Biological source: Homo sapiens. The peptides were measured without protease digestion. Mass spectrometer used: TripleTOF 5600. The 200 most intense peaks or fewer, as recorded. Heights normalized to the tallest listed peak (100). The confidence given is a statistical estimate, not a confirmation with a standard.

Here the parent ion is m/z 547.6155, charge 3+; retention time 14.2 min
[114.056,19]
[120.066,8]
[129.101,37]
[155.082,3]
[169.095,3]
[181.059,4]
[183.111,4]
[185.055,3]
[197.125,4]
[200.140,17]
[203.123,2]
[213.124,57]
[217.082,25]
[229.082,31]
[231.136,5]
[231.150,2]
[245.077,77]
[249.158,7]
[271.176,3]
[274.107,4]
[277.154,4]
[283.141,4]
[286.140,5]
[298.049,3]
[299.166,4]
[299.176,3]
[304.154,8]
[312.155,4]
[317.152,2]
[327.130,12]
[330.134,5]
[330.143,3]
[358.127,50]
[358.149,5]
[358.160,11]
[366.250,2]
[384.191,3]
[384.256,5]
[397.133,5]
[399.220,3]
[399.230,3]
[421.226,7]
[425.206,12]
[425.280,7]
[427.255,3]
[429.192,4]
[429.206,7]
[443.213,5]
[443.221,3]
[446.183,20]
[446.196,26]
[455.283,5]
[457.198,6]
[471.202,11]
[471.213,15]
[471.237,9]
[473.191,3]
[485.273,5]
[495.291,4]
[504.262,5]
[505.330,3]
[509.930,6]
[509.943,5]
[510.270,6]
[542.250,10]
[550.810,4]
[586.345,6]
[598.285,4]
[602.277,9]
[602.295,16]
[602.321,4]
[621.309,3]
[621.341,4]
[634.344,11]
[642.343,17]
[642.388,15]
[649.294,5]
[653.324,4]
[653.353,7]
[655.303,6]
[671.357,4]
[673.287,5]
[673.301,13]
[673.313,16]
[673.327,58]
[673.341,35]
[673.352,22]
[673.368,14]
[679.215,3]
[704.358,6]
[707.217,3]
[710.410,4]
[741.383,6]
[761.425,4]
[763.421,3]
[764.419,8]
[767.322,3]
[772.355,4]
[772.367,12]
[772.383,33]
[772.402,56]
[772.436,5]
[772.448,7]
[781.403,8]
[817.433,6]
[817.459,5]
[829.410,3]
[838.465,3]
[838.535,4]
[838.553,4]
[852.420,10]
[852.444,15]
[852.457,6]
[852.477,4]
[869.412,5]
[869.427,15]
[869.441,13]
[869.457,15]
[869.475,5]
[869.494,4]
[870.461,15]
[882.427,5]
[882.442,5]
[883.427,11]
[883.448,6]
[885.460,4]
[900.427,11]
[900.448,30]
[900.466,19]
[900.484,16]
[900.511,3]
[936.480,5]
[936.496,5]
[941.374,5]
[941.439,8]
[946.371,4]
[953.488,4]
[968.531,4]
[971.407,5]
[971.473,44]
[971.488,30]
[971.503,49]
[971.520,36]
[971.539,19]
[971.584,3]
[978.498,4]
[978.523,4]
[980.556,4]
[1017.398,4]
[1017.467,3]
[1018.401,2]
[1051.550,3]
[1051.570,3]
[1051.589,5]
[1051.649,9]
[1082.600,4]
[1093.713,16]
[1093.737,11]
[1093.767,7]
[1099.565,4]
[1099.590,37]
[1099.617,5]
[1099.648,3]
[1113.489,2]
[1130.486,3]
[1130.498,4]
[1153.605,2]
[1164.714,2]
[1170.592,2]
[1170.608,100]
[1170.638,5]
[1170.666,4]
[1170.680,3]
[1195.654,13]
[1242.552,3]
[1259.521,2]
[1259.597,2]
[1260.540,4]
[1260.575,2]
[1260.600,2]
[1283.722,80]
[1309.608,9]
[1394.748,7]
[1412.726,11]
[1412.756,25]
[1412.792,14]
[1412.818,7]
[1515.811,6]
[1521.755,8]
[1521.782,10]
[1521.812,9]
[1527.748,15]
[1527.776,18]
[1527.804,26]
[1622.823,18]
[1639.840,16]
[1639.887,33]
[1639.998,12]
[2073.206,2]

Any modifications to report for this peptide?
Yes, it has acetylation on the N-terminus.

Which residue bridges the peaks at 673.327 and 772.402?
The two peaks differ by 99.075; this matches valine (V), residue mass 99.068.

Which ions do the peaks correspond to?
{"120.066": "y1", "446.183": "y5", "602.295": "y6", "673.327": "y7", "772.402": "y8", "900.448": "y9", "971.488": "y10", "1099.590": "y11", "1170.608": "y12", "1283.722": "y13", "1412.756": "y14", "1527.776": "y15", "509.930": "y15+++", "114.056": "b1", "229.082": "b2", "358.127": "b3", "471.213": "b4", "542.250": "b5", "741.383": "b7", "869.441": "b8", "1195.654": "b11", "1521.755": "b15", "217.082": "y2-H2O", "274.107": "y3-H2O", "655.303": "y7-H2O", "882.442": "y9-H2O", "883.427": "y9-NH3", "953.488": "y10-H2O", "1153.605": "y12-NH3", "1394.748": "y14-H2O", "653.324": "b6-NH3", "852.420": "b8-NH3", "330.134": "a3", "443.213": "a4", "271.176": "internal AKA", "327.130": "internal PGGD", "358.160": "internal DEI"}

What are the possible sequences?
(+42.01)-ADEIAKAQVARPGGDT
Confidence in the match: 0.99